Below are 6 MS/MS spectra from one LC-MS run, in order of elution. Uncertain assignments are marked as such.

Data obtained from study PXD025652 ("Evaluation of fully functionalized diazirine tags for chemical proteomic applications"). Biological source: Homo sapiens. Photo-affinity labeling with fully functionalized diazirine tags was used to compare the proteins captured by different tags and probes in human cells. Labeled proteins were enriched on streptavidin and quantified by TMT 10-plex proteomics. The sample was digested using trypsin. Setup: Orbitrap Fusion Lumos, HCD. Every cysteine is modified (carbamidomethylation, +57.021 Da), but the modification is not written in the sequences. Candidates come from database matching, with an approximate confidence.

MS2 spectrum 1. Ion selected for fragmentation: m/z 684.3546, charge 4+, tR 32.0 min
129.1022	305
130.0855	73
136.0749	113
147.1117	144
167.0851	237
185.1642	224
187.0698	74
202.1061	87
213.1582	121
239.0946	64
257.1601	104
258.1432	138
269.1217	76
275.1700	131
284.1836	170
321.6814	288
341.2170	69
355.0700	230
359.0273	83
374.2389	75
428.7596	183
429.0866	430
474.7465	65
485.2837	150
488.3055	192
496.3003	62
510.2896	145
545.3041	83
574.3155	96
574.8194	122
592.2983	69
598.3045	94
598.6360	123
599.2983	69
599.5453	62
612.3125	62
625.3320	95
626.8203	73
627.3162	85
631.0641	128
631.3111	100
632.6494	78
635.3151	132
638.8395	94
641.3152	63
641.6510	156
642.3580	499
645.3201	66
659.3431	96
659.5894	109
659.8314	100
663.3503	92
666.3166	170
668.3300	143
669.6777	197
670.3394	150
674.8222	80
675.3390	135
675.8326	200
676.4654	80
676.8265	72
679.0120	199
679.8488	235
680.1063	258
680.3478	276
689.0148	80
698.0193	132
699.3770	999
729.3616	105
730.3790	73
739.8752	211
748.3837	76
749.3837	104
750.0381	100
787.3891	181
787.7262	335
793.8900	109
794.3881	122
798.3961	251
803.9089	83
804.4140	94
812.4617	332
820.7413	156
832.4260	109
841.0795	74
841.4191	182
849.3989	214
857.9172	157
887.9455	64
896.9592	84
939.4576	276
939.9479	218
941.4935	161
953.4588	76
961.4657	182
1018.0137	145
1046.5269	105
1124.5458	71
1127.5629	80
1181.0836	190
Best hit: IVQAEGEAEAAKM(ox)LGEALSKNPGYIK picked at isotope +1 (confidence 0.45)
Assignments:
147.1117,y1
510.2896,y9++
638.8395,y12++
669.6777,y19+++
841.0795,y24+++
631.0641,y24++++
213.1582,b2
341.2170,b3
598.3045,b6
798.3961,b8
599.2983,b12++
729.3616,b14++
857.9172,b17++
1127.5629,b22++
129.1022,y1-H2O
130.0855,y1-NH3
849.3989,b17-NH3++
185.1642,a2
679.8488,parent-NH3++++
136.0749,Imm-Y
631.3111,y24++++ isotope
841.4191,y24+++ isotope

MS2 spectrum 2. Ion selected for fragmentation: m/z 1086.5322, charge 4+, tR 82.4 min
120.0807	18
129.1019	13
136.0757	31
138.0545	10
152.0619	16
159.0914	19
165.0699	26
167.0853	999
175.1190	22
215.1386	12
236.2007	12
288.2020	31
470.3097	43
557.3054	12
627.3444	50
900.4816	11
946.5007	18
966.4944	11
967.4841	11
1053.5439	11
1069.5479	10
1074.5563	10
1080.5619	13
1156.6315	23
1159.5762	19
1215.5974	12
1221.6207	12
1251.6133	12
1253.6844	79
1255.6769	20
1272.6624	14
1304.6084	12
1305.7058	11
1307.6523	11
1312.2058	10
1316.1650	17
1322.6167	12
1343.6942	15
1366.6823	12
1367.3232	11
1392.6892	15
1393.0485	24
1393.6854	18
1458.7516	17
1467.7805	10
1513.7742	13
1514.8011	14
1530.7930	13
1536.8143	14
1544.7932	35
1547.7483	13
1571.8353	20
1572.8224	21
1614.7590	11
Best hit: SIGHQWYWTYEYTDYGGLIFNSYMLPPLFLEPGDLR picked at isotope +1 (confidence 0.50); or SIGHQWYWTYEYTDYGGLIFN(deam)SYMLPPLFLEPGDLR (confidence 0.05)
The extra dalton could be deamidation or an isotope peak.
Assignments for the leading candidate:
175.1190,y1
288.2020,y2
557.3054,y5
946.5007,y8
1156.6315,y10
1253.6844,y11
627.3444,y11++
120.0807,Imm-F
136.0757,Imm-Y
159.0914,Imm-W

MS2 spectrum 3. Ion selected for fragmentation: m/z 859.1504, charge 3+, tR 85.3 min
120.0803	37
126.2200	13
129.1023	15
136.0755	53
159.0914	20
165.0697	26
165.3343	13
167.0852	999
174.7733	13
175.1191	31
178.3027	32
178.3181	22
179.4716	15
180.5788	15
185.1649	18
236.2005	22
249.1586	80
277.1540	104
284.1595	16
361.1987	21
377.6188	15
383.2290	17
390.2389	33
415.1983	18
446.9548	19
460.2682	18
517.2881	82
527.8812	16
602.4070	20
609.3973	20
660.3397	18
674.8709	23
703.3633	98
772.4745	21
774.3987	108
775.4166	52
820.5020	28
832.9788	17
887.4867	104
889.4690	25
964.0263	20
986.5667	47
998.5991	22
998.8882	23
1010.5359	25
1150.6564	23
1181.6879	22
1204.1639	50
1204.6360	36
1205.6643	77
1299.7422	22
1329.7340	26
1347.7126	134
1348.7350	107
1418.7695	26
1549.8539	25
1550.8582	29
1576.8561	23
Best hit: YLLPSVVLLGTAPTYVLAWGVWR picked at isotope +1 (confidence 0.99)
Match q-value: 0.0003
Protein: 1-acyl-sn-glycerol-3-phosphate acyltransferase epsilon (AGPAT5, Q9NUQ2)
Assignments:
175.1191,y1
361.1987,y2
460.2682,y3
517.2881,y4
703.3633,y5
774.3987,y6
887.4867,y7
986.5667,y8
1347.7126,y11
1418.7695,y12
1576.8561,y14
277.1540,b2
390.2389,b3
772.4745,b7
1329.7340,y11-H2O
249.1586,a2
284.1595,PSV internal
383.2290,PSVV internal
609.3973,PSVVLL internal
136.0755,Imm-Y
159.0914,Imm-W

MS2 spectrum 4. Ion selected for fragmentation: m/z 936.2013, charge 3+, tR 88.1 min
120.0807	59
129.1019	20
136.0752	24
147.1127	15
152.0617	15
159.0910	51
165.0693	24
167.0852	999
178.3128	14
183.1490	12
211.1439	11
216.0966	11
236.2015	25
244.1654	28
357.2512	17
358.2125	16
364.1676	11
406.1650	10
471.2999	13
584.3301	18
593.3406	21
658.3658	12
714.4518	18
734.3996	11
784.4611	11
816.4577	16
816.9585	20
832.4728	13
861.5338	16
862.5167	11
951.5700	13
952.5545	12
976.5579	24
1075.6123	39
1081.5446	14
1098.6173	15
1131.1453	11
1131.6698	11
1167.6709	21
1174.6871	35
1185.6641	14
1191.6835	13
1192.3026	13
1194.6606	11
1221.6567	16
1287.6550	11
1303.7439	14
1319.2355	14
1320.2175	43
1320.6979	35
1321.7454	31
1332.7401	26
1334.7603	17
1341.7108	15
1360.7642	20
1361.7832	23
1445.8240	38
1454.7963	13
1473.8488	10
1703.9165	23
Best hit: GVVLRDPTLFSFLWVVDFPLFLPK picked at isotope +1 (confidence 0.99)
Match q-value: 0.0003
Protein: Aspartate--tRNA ligase, mitochondrial (DARS2, Q6PI48)
Assignments:
147.1127,y1
244.1654,y2
357.2512,y3
714.4518,y6
861.5338,y7
976.5579,y8
1075.6123,y9
1174.6871,y10
1360.7642,y11
1473.8488,y12
951.5700,b9
1098.6173,b10
1185.6641,b11
593.3406,b11++
1332.7401,b12
1445.8240,b13
816.4577,b14++
1167.6709,b11-H2O
584.3301,b11-H2O++
658.3658,b12-NH3++
1321.7454,b23-NH3++
129.1019,a2
358.2125,FPL internal
471.2999,PLFL internal
120.0807,Imm-F
159.0910,Imm-W
816.9585,b14++ isotope

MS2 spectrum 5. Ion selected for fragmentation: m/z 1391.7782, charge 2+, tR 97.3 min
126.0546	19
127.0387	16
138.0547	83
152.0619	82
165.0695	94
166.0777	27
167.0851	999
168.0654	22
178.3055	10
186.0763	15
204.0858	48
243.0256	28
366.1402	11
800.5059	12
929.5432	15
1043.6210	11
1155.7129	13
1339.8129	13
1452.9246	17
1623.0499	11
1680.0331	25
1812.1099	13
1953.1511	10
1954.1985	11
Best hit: NGPVAM(ox)VGSAAMGGILLALIEGAGILLTR picked at isotope +1 (confidence 0.75); or NGPVAMVGSAAM(ox)GGILLALIEGAGILLTR picked at isotope +1 (confidence 0.10); or N(deam)GPVAM(ox)VGSAAMGGILLALIEGAGILLTR (confidence 0.05)
Protein: Mitochondrial import inner membrane translocase subunit Tim17-A (TIMM17A, Q99595)
Assignments for the leading candidate:
800.5059,y8
929.5432,y9
1155.7129,y11
1339.8129,y13
1452.9246,y14
1623.0499,y16
1680.0331,y17
1953.1511,y20

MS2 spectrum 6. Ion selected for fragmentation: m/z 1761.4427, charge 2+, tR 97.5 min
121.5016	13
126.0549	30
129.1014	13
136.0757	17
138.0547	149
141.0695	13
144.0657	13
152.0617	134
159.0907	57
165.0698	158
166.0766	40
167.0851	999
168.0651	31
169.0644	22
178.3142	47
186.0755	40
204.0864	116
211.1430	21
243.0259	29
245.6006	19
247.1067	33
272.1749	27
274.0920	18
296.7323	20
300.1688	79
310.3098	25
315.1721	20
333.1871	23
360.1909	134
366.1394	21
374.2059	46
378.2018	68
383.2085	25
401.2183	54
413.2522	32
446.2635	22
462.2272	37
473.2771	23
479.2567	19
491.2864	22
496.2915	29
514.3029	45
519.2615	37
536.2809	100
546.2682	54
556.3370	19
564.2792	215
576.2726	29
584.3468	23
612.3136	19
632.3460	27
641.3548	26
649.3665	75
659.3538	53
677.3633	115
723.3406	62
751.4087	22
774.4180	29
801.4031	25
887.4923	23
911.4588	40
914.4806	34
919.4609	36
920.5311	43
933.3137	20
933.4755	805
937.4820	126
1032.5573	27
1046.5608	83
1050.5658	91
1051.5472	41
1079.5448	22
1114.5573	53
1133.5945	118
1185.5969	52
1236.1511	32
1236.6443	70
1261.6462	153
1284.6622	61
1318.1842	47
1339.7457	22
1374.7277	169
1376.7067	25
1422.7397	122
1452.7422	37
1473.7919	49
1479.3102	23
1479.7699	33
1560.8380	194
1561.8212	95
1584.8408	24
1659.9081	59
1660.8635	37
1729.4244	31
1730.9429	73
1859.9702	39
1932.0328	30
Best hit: YTLWIPLYPLGCLAEAVSVIQSIPIFNETGR picked at isotope +1 (confidence 0.90)
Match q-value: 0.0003
Protein: Very-long-chain (3R)-3-hydroxyacyl-CoA dehydratase 3 (HACD3, Q9P035)
Assignments:
333.1871,y3
462.2272,y4
576.2726,y5
723.3406,y6
933.4755,y8
1046.5608,y9
1133.5945,y10
1261.6462,y11
1374.7277,y12
1473.7919,y13
1560.8380,y14
1659.9081,y15
1730.9429,y16
1859.9702,y17
1236.1511,y23++
1422.7397,y26++
378.2018,b3
564.2792,b4
677.3633,b5
774.4180,b6
887.4923,b7
1050.5658,b8
315.1721,y3-H2O
247.1067,b2-H2O
360.1909,b3-H2O
546.2682,b4-H2O
659.3538,b5-H2O
1032.5573,b8-H2O
649.3665,a5
211.1430,IP internal
272.1749,LW-CO internal
300.1688,LW internal
374.2059,PLY internal
383.2085,TLW-H2O internal
401.2183,TLW internal
413.2522,LWI internal
514.3029,TLWI internal
584.3468,PLYPL internal
612.3136,PLGCLA internal
136.0757,Imm-Y
159.0907,Imm-W
1236.6443,y23++ isotope